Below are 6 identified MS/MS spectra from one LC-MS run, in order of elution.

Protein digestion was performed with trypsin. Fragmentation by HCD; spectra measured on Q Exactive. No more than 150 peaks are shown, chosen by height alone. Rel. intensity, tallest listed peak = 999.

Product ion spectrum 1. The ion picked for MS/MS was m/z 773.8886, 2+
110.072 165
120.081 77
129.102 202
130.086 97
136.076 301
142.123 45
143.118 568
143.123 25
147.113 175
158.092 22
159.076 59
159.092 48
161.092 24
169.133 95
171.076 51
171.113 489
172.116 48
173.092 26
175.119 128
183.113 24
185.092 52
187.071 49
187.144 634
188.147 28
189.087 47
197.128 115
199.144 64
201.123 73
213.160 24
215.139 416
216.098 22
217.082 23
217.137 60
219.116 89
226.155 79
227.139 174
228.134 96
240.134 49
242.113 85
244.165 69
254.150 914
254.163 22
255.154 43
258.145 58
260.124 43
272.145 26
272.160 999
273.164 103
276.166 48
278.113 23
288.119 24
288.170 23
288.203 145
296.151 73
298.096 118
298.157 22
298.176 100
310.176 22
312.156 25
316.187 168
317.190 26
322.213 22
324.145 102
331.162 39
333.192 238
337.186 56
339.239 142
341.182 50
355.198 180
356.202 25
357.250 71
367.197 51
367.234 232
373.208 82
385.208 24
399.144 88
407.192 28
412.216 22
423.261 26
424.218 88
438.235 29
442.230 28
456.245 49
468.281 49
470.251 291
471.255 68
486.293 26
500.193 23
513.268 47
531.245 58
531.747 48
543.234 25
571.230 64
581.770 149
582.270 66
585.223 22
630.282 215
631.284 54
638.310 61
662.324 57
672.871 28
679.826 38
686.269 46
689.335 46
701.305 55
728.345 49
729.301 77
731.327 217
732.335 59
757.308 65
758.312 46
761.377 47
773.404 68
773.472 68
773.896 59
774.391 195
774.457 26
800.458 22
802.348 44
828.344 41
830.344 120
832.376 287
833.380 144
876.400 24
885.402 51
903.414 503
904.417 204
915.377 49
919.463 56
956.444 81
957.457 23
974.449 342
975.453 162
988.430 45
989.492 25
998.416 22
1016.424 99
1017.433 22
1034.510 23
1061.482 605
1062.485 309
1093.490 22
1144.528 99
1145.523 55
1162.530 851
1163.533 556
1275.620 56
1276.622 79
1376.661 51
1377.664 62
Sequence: GITITSAATTC[Carbamidomethyl]HWK
Chance of being right: 99%
Modified residues: carbamidomethylation on C11
Matched intensity: 73%
Assignments: imm(H) (110.072), y1-H2O (129.102), y1-NH3 (130.086), a2 (143.118), y1 (147.113), internal SA (159.076), imm(W) (159.092), internal TS-CO (161.092), internal TS-H2O (171.076), b2 (171.113), b2 13C (172.116), internal AT (173.092), internal IT-CO (187.144), internal IT-CO 13C (188.147), internal TS (189.087), internal IT-H2O (197.128), internal IT (215.139), internal TSA-H2O (242.113), a3 (244.165), b3-H2O (254.150), b3-H2O 13C (255.154), internal TSA (260.124), b3 (272.160), b3 13C (273.164), internal HW-CO (296.151), internal C[Carbamidomethyl]H (298.096), internal TIT-H2O (298.176), internal TIT (316.187), internal TIT 13C (317.190), internal HW (324.145), internal TSAA (331.162), y2 (333.192), b4-H2O (367.234), internal ITSA (373.208), internal TC[Carbamidomethyl]H (399.144), b5-H2O (468.281), y3 (470.251), y3 13C (471.255), b5 (486.293), internal TTC[Carbamidomethyl]H (500.193), y9++ (531.245), y9++ 13C (531.747), y10++ (581.770), y10++ 13C (582.270), internal TC[Carbamidomethyl]HW (585.223), y4 (630.282), y4 13C (631.284), y11++ (638.310), y12-H2O++ (679.826), y5 (731.327), y5 13C (732.335), y6 (832.376), y6 13C (833.380), y7-H2O (885.402), y7 (903.414), y7 13C (904.417), y8-H2O (956.444), y8 (974.449), y8 13C (975.453), y9 (1061.482), y9 13C (1062.485), y10-H2O (1144.528), y10-H2O 13C (1145.523), y10 (1162.530), y10 13C (1163.533), y11 (1275.620), y11 13C (1276.622), y12 (1376.661), y12 13C (1377.664)

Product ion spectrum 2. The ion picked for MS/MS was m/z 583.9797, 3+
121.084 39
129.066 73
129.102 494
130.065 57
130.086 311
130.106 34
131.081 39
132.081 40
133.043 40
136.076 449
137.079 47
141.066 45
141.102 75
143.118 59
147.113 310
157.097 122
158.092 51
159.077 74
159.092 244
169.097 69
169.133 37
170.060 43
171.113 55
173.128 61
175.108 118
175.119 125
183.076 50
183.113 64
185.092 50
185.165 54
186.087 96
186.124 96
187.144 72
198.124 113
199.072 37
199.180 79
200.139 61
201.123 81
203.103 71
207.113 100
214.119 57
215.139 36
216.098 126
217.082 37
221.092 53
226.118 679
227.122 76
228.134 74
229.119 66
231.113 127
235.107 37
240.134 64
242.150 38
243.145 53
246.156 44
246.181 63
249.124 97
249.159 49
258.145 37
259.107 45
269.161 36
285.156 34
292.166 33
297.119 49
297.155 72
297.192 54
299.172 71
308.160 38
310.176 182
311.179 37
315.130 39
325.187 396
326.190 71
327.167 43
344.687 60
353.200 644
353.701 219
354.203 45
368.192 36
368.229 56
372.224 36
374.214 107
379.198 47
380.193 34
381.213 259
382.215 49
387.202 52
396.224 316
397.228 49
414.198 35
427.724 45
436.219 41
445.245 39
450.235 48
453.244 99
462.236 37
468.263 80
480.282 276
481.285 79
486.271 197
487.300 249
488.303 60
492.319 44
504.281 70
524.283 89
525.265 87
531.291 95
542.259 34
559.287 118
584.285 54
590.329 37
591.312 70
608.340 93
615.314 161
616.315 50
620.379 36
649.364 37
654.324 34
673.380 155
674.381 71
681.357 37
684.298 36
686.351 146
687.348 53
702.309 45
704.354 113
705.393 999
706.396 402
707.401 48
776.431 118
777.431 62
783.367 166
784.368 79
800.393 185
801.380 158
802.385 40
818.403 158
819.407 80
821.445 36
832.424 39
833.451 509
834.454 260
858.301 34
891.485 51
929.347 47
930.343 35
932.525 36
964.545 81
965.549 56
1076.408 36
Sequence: EFKVEANVGAPQVAYK
Chance of being right: 99%
Modified residues: none
Matched intensity: 70%
Assignments: internal GA (129.066), y1-H2O (129.102), y1-NH3 (130.086), y1-H2O 13C (130.106), imm(Y) (136.076), imm(Y) 13C (137.079), internal AP-CO (141.102), internal VA-CO (143.118), y1 (147.113), internal VG (157.097), internal AN-CO (158.092), internal AP (169.097), internal VA (171.113), internal AN (186.087), internal NV-CO (186.124), internal PQ-CO (198.124), internal QV-CO (200.139), internal VE-CO (201.123), internal AY-CO (207.113), internal NV (214.119), internal PQ (226.118), internal PQ 13C (227.122), internal QV (228.134), internal VE (229.119), internal AY (235.107), a2 (249.124), b2-H2O (259.107), internal ANV (285.156), y2-H2O (292.166), internal EAN-H2O (297.119), internal APQ (297.155), internal QVA (299.172), b5-H2O++ (308.160), y2 (310.176), y2 13C (311.179), internal EAN (315.130), internal PQV (325.187), internal PQV 13C (326.190), y6-NH3++ (344.687), y6++ (353.200), y6++ 13C (353.701), y6++ 13C2 (354.203), y3 (381.213), y3 13C (382.215), b3-H2O (387.202), internal APQV (396.224), internal APQV 13C (397.228), internal VEAN (414.198), b8-H2O++ (450.235), internal QVAY (462.236), y4 (480.282), y4 13C (481.285), b4-H2O (486.271), b4 (504.281), internal PQVAY (559.287), y5-NH3 (591.312), y5 (608.340), b5-H2O (615.314), b5-H2O 13C (616.315), b6-H2O (686.351), b6-H2O 13C (687.348), b6 (704.354), y6 (705.393), y6 13C (706.396), y6 13C2 (707.401), y7 (776.431), y7 13C (777.431), b7-H2O (800.393), b7-NH3 (801.380), b7-NH3 13C (802.385), b7 (818.403), b7 13C (819.407), y8 (833.451), y8 13C (834.454), y9 (932.525)

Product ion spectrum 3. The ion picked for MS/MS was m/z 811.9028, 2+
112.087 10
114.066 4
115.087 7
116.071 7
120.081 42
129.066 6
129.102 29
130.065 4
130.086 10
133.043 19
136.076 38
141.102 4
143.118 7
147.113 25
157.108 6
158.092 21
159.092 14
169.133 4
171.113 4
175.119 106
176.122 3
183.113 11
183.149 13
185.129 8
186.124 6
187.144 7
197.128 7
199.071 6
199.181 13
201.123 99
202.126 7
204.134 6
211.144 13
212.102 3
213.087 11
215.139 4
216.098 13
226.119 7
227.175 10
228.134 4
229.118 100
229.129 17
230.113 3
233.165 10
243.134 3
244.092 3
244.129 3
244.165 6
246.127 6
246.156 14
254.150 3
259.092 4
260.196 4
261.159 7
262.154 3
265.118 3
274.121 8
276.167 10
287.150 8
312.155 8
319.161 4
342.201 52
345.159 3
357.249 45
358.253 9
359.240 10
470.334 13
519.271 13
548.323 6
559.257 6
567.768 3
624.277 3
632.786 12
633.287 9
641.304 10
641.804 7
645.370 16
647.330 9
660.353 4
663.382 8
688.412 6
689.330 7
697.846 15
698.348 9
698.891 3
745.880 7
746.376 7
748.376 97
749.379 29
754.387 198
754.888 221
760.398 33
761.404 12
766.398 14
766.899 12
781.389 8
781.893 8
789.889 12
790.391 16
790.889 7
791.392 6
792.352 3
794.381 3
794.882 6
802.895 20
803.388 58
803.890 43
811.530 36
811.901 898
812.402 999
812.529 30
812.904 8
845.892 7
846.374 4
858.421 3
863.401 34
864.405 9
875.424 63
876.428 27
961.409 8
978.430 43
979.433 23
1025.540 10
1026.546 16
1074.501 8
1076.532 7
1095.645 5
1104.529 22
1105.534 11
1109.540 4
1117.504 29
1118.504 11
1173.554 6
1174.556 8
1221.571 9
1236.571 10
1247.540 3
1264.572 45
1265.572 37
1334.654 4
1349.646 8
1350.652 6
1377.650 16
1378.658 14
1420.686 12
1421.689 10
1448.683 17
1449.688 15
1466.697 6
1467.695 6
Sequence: DLLFRDDTQC[Carbamidomethyl]LAR
Chance of being right: 99%
Modified residues: carbamidomethylation on C10
Matched intensity: 85%
Assignments: imm(R-NH3) (112.087), imm(F) (120.081), imm(C(cam)) (133.043), y1-H2O (157.108), y1-NH3 (158.092), y1 (175.119), y1 13C (176.122), internal LA (185.129), internal LL-CO (199.181), a2 (201.123), a2 13C (202.126), internal TQ-H2O (212.102), internal LL (227.175), b2 (229.118), y2-NH3 (229.129), internal TQ (230.113), internal LF-CO (233.165), internal C[Carbamidomethyl]L-CO (246.127), y2 (246.156), internal LF (261.159), internal C[Carbamidomethyl]L (274.121), b3 (342.201), internal C[Carbamidomethyl]LA (345.159), y3 (359.240), y4 (519.271), y9-NH3++ (559.257), y9++ (567.768), b10-NH3++ (624.277), b10++ (632.786), b10++ 13C (633.287), y10++ (641.304), y10++ 13C (641.804), b5 (645.370), y5 (647.330), b11++ (689.330), y11++ (697.846), y11++ 13C (698.348), y12-NH3++ (745.880), y12-NH3++ 13C (746.376), y6 (748.376), y6 13C (749.379), y12++ (754.387), y12++ 13C (754.888), b6 (760.398), b6 13C (761.404), parent-H2O++ (802.895), parent-NH3++ (803.388), parent-NH3++ 13C (803.890), parent++ (811.901), parent++ 13C (812.402), parent++ 13C2 (812.904), y7-NH3 (846.374), y7 (863.401), y7 13C (864.405), b7 (875.424), b7 13C (876.428), y8-NH3 (961.409), y8 (978.430), y8 13C (979.433), a9 (1076.532), b9 (1104.529), b9 13C (1105.534), y9-NH3 (1117.504), y9-NH3 13C (1118.504), a10 (1236.571), b10-NH3 (1247.540), b10 (1264.572), b10 13C (1265.572), a11 (1349.646), a11 13C (1350.652), b11 (1377.650), b11 13C (1378.658), a12 (1420.686), a12 13C (1421.689), b12 (1448.683), b12 13C (1449.688)

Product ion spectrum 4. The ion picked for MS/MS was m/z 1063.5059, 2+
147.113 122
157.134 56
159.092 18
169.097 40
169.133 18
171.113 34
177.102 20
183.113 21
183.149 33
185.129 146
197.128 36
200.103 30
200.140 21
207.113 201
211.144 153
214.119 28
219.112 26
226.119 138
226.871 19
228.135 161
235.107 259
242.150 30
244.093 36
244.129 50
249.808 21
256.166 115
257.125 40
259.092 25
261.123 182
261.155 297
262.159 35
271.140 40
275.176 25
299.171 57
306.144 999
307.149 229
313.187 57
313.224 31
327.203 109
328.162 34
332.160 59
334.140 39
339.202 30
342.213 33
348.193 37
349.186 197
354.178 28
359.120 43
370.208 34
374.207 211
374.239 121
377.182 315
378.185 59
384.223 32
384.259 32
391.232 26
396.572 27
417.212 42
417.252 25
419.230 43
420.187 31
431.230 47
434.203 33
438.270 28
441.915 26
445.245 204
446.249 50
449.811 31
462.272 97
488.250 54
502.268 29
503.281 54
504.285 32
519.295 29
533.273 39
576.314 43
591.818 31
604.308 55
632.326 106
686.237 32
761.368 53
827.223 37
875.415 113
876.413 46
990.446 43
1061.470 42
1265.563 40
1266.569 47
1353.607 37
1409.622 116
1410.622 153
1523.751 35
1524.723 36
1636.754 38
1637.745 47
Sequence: AAYALGGLGSGFADNEEELNK
Chance of being right: 99%
Modified residues: none
Matched intensity: 52%
Assignments: y1 (147.113), internal LGG (228.135), internal ALG (242.150), y2-NH3 (244.129), y2 (261.155), y2 13C (262.159), internal ALGG (299.171), b3 (306.144), b3 13C (307.149), internal FAD (334.140), internal YAL (348.193), a4 (349.186), internal DNE (359.120), y3 (374.239), b4 (377.182), b4 13C (378.185), internal AYAL (419.230), y4 (503.281), y4 13C (504.285), a7 (576.314), b7 (604.308), y5 (632.326), y6 (761.368), y7 (875.415), y7 13C (876.413), y8 (990.446), y9 (1061.470), y11 (1265.563), y11 13C (1266.569), y13 (1409.622), y13 13C (1410.622), y16 (1636.754), y16 13C (1637.745)

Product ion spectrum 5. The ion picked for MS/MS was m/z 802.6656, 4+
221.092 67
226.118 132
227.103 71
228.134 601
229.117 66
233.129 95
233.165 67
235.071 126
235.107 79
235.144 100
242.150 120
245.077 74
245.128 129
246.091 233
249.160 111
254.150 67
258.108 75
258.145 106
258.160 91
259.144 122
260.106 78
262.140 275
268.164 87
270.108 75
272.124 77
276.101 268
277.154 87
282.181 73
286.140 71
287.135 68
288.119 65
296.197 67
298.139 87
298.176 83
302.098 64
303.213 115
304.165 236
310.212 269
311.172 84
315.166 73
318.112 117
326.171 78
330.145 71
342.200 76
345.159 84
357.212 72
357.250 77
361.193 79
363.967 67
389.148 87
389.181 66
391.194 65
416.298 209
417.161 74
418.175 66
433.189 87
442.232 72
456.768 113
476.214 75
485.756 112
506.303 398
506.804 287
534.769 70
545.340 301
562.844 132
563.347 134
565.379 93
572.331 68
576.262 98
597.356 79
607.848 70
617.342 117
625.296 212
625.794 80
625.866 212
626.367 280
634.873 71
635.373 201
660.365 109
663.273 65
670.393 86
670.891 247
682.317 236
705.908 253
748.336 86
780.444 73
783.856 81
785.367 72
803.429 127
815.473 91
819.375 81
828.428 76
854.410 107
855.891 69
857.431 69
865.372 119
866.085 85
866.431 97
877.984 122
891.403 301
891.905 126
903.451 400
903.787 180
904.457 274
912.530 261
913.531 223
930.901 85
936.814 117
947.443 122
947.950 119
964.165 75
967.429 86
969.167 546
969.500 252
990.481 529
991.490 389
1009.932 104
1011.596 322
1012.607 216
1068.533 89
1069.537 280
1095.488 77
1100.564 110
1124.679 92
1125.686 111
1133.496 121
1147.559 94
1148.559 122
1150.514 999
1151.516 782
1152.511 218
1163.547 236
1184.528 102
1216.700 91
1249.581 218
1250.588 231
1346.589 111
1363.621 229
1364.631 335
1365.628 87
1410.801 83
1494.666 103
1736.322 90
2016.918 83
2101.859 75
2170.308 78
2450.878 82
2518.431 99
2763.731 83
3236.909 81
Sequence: VGFPVLVRPSYVLSGAAMNVC[Carbamidomethyl]SNEDELKR
Chance of being right: 90%
Modified residues: carbamidomethylation on C21
Matched intensity: 36%
Assignments: internal LSG (258.145), internal SGAA (287.135), y2 (303.213), b3 (304.165), internal PVL (310.212), internal MNV (345.159), internal VLSG (357.212), y3 (416.298), y4 (545.340), internal PVLVR (565.379), y10++ (625.296), y10++ 13C (625.794), y5 (660.365), y11++ (682.317), b13-NH3++ (705.908), y7 (903.451), y7 13C (904.457), y17++ (947.443), y17++ 13C (947.950), y8 (990.481), y8 13C (991.490), b21-H2O++ (1100.564), y9-NH3 (1133.496), y9 (1150.514), y9 13C (1151.516), y9 13C2 (1152.511), y10 (1249.581), y10 13C (1250.588), y11-NH3 (1346.589), y11 (1363.621), y11 13C (1364.631), y11 13C2 (1365.628), b13-NH3 (1410.801), y12 (1494.666)

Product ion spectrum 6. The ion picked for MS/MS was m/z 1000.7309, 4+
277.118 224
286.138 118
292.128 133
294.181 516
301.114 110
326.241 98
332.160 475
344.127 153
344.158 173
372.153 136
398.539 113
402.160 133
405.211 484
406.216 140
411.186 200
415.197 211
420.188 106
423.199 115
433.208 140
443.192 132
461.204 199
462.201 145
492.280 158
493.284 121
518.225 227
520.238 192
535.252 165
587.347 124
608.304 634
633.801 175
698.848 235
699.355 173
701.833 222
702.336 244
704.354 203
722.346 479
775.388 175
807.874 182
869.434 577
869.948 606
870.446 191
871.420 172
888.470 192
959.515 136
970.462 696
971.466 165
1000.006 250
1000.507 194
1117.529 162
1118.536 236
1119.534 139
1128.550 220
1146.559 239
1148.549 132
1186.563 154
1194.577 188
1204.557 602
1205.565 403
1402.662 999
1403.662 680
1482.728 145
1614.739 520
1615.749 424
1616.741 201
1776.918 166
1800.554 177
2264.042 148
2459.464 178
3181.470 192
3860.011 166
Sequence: KQSGGAGQFGEVHLIVEPYAEGMPDPTSFTFNGQEFK
Chance of being right: 90%
Modified residues: none
Matched intensity: 62%
Assignments: internal EF (277.118), internal GEV (286.138), y2 (294.181), internal LIV (326.241), internal PYA (332.160), internal MPD (344.127), y3-H2O (405.211), y3-H2O 13C (406.216), internal PDPT (411.186), internal TFNG (420.188), internal GEVH (423.199), internal FGEV (433.208), internal EPYA (461.204), internal QFGE (462.201), internal PYAEG (518.225), y5 (608.304), b13-NH3++ (633.801), b14++ (698.848), b14++ 13C (699.355), y12++ (701.833), y12++ 13C (702.336), y6 (722.346), y14++ (807.874), y8 (970.462), y8 13C (971.466), y9 (1117.529), b12-H2O (1128.550), b12 (1146.559), y10 (1204.557), y10 13C (1205.565), y12 (1402.662), y12 13C (1403.662), y14 (1614.739), y14 13C (1615.749), y14 13C2 (1616.741)